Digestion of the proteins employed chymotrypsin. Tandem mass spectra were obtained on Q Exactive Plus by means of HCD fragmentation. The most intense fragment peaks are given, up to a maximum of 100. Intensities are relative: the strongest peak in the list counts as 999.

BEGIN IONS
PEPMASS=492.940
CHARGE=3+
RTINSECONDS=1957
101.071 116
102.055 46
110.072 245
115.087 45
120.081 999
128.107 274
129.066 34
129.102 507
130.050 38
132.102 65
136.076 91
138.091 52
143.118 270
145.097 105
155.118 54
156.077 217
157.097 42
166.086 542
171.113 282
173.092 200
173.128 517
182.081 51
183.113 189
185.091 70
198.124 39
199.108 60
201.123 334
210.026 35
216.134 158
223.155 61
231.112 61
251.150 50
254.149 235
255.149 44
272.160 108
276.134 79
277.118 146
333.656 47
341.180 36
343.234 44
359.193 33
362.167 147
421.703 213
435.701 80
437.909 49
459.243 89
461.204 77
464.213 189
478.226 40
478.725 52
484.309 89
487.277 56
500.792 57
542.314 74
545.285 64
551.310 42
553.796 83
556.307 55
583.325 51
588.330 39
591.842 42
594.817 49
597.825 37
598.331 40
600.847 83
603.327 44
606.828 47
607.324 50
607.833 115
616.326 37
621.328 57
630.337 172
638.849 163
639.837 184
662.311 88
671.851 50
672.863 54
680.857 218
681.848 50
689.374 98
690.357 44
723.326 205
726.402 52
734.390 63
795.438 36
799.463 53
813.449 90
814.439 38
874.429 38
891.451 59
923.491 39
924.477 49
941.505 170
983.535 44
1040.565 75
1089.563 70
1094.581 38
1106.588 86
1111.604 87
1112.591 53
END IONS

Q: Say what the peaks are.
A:
166.086 y1
478.226 y4
662.311 y6
891.451 y8
1106.588 y10
553.796 y10++
603.327 y11++
638.849 y12++
689.374 y13++
201.123 b2
272.160 b3
276.134 y2-H2O
277.118 y2-NH3
461.204 y4-NH3
874.429 y8-NH3
1089.563 y10-NH3
545.285 y10-NH3++
594.817 y11-NH3++
630.337 y12-NH3++
680.857 y13-NH3++
183.113 b2-H2O
254.149 b3-H2O
583.325 b12-H2O++
173.128 a2
359.193 TAVS internal
101.071 Q immonium
120.081 F immonium

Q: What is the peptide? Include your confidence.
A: VTAVSKTKPSPSQF [confident, 99%]

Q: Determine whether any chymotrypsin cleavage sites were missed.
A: There are none.

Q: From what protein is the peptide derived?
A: Polyribonucleotide nucleotidyltransferase 1, mitochondrial (PNPT1, Q8TCS8), residues 82 to 95.

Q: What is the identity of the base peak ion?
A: It is F immonium at m/z 120.081: the immonium ion of phenylalanine.

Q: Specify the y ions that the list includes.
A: y1, y4, y6, y8, y10, y11, y12 and y13.